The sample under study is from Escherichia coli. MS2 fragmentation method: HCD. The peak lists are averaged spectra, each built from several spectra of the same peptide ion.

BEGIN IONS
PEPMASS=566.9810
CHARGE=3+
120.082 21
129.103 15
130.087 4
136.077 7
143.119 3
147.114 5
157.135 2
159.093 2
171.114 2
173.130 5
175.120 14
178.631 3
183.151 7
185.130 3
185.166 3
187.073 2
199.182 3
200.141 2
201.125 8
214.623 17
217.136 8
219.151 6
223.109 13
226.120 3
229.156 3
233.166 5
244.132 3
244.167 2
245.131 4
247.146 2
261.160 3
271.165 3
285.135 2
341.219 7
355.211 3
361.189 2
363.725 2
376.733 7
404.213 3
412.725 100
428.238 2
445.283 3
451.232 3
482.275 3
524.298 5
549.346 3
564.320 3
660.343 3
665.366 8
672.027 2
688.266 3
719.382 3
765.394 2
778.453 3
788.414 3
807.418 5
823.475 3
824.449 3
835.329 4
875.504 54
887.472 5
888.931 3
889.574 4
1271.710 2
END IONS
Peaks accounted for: 175.120 = y1, 451.232 = y3, 226.120 = y3++, 564.320 = y4, 665.366 = y5, 778.453 = y6, 875.504 = y7, 1271.710 = y11, 428.238 = b3, 214.623 = b3++, 271.165 = b4++, 355.211 = b6++, 824.449 = b7, 412.725 = b7++, 524.298 = b4-NH3, 807.418 = b7-NH3, 404.213 = b7-NH3++, 187.073 = internal AD, 233.166 = internal LF-CO, 261.160 = internal LF, 482.275 = internal RDLP, 120.082 = immonium F
Likeliest peptide: RRDLPADPLTLFER - secure
Mods: none | Molecular formula: C75H123N23O22 | Theoretical neutral mass: 1697.9213 Da | Intensity explained: 60% | Protein's organism: Escherichia coli | Order not fixed by the main ion series: R1-D3, P5-A6, F12-E13